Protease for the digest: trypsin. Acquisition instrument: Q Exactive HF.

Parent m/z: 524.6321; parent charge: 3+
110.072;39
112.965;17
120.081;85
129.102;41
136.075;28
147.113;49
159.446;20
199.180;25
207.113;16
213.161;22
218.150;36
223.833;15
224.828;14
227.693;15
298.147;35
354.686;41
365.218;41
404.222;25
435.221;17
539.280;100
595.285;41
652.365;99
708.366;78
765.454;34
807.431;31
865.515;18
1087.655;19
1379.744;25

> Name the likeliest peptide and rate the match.
KEHEALVLLSSFAK
Match probability: 0.99

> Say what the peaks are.
147.11 (y1), 218.15 (y2), 365.22 (y3), 539.28 (y5), 652.37 (y6), 765.45 (y7), 595.29 (b5), 298.15 (b5++), 708.37 (b6), 354.69 (b6++), 807.43 (b7), 404.22 (b7++), 129.10 (y1-H2O), 435.22 (y4-NH3), 213.16 (int. LV), 110.07 (immonium H), 120.08 (immonium F)